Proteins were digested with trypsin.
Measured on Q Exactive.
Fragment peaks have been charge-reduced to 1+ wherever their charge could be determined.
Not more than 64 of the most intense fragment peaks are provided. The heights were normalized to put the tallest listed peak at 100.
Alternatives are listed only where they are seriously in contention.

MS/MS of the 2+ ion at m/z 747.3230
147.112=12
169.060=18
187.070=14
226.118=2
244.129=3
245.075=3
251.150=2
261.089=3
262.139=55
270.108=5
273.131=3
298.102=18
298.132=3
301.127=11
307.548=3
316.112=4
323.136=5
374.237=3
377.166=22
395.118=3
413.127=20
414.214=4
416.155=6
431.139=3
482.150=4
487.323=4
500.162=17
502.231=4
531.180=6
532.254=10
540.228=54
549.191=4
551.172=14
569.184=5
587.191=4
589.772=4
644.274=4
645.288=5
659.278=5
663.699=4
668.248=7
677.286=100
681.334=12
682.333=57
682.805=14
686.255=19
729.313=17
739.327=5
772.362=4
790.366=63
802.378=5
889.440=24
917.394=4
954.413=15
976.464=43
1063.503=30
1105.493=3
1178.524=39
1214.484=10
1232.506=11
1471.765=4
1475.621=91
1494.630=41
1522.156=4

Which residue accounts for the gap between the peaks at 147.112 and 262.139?
A residue mass of 115.027, that of aspartate (D), matches the observed gap of 115.027.

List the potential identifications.
EGEDSSVIHYDDK (near certain, 99%)

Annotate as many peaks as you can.
y1 (147.112) | b2-H2O (169.060) | b2 (187.070) | y2-H2O (244.129) | int(ED) (245.075) | int(IH) (251.150) | y2 (262.139) | int(HY-CO) (273.131) | b3-H2O (298.102) | int(HY) (301.127) | b3 (316.112) | y3 (377.166) | b4-H2O (413.127) | int(IHY) (414.214) | int(HYD) (416.155) | b4 (431.139) | b5-H2O (500.162) | int(HYDD) (531.180) | y9++ (532.254) | y4 (540.228) | b6-H2O (587.191) | y10++ (589.772) | y11-H2O++ (645.288) | y5-H2O (659.278) | y5 (677.286) | y12++ (682.805) | b7-H2O (686.255) | y6-H2O (772.362) | y6 (790.366) | y7 (889.440) | b9 (954.413) | y8 (976.464) | y9 (1063.503) | y10 (1178.524) | b11-H2O (1214.484) | b11 (1232.506)

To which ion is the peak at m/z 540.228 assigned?
m/z 540.228 is assigned as y4, that is, the last 4 residues (YDDK), charge 1+.

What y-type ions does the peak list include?
y1, y2, y3, y4, y5, y6, y7, y8, y9, y10 and y12.

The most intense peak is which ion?
That peak, m/z 677.286, is y5: the last 5 residues (HYDDK), charge 1+.

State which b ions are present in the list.
b2, b3, b4, b9 and b11.